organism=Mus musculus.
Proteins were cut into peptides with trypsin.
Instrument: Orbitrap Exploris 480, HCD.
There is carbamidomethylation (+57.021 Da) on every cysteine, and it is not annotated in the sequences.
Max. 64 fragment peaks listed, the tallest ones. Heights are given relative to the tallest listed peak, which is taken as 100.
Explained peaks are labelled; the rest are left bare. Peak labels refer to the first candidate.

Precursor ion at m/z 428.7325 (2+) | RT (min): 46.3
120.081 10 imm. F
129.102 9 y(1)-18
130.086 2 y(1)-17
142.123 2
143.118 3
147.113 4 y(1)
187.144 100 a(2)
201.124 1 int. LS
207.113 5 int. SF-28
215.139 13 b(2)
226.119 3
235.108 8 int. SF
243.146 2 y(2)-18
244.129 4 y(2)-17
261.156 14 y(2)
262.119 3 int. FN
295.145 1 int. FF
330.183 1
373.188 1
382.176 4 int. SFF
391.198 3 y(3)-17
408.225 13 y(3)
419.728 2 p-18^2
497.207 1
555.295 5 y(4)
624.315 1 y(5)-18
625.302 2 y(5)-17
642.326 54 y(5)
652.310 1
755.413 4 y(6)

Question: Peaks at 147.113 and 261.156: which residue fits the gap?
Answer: The gap is 114.043, which matches asparagine (N), residue mass 114.043.

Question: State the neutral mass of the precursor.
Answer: Multiplying (m/z − 1.00728) by 2 gives a neutral mass of 855.450 Da.

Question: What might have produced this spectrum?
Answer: TLSFFNK
Est. probability: 99%
Next best: nothing close